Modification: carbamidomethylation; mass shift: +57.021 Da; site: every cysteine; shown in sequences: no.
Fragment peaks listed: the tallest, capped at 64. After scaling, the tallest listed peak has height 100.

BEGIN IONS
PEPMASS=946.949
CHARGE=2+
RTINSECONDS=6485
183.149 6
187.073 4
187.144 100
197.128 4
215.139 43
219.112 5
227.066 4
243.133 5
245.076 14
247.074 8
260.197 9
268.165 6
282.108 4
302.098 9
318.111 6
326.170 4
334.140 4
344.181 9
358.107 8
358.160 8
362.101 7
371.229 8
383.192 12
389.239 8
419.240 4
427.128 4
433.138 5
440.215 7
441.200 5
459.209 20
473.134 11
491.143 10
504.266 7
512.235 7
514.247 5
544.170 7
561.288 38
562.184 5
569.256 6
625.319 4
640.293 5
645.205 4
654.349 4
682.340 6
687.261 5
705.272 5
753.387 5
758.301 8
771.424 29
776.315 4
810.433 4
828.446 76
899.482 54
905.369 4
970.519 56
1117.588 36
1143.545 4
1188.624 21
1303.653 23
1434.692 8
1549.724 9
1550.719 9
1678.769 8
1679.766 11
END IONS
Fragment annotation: 260.197 y2 +IK | 389.239 y3 +E | 504.266 y4 +D | 561.288 y5 +G | 771.424 y7 +PI | 828.446 y8 +G | 899.482 y9 +A | 970.519 y10 +A | 1117.588 y11 +F | 1188.624 y12 +A | 1303.653 y13 +D | 1434.692 y14 +M | 1549.724 y15 +D | 1678.769 y16 +E | 215.139 b2 +TI | 344.181 b3 +E | 459.209 b4 +D | 705.272 b6 +MD | 776.315 b7 +A | 371.229 y3-H2O | 810.433 y8-H2O | 197.128 b2-H2O | 326.170 b3-H2O | 441.200 b4-H2O | 687.261 b6-H2O | 758.301 b7-H2O | 905.369 b8-H2O | 187.144 a2 | 187.073 DA internal | 219.112 AF internal | 227.066 ED-H2O internal | 243.133 IE internal | 245.076 ED internal | 247.074 DM internal | 268.165 GPI internal | 302.098 GDE internal | 318.111 MDA internal | 334.140 DAF internal | 358.160 IED internal | 362.101 DMD internal | 383.192 PIGD internal | 433.138 DMDA internal | 491.143 EDMD internal | 512.235 PIGDE internal | 625.319 PIGDEI internal | 1550.719 y15 M+1 | 1679.766 y16 M+1
What it could be:
1. TIEDMDAFAAGPIGDEIK: 0.99
PTMs: none
Monoisotopic mass: 1891.8873 Da
Explained intensity: 89%
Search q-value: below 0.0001
Species: Ruegeria pomeroyi
Neutral mass: 1891.883 Da
Order taken from the database: T1-I2, P12-I13, I17-K18

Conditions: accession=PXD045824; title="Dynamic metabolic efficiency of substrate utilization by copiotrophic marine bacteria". Organisms in this study: Alteromonas macleodii and Ruegeria pomeroyi DSS-3. Experimental condition: strain: DSS-3; material: cells; medium: glucose + acetate. Enzyme: trypsin. Instrument of acquisition: Orbitrap Fusion.